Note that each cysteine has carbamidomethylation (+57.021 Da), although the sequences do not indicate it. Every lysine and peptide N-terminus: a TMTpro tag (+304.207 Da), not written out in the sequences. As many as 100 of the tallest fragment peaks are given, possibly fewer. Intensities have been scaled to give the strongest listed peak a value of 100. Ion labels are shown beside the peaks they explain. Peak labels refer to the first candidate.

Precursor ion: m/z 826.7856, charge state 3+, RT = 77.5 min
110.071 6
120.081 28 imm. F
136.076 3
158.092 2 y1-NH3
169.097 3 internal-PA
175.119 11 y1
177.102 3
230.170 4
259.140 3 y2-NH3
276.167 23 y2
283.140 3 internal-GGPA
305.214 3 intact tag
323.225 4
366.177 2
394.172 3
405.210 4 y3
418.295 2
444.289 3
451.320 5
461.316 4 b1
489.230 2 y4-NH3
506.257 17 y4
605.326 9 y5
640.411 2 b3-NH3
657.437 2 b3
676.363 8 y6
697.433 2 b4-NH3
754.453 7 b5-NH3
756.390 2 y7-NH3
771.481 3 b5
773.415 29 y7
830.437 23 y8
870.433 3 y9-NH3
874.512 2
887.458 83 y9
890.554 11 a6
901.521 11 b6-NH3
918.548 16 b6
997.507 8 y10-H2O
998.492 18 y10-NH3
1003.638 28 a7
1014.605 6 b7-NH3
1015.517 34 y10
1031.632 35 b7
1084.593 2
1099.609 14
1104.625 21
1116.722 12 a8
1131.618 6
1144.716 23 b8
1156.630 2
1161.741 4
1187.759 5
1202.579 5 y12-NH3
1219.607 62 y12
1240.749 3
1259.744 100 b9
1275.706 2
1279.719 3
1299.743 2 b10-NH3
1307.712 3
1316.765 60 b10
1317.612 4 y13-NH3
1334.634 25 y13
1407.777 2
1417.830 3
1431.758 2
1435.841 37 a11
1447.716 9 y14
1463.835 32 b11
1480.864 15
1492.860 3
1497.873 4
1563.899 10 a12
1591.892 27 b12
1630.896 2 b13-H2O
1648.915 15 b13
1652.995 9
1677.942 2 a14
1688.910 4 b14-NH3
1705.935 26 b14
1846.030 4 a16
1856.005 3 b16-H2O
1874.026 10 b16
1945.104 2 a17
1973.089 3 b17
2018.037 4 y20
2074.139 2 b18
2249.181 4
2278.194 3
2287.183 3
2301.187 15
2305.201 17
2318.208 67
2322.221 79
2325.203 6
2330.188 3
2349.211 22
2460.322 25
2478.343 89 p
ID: RPVGGFLLDGFQGGPAVTETR
Est. probability: 0.99
Other candidates: n/a
Mods: only the fixed ones
Elemental formula: C105[13C]7H177N29[15N]2O32
Calculated mass: 2477.3351 Da
Precursor mass error: -0.1 ppm
Intensity explained: 73%
Bond coverage: 18 of 20
Measured neutral mass: 2477.335 Da
Order not fixed by the main ion series: P2-V3

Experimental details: The specimen is from Rattus norvegicus. Proteins were cut into peptides with trypsin. Acquired on Q Exactive HF.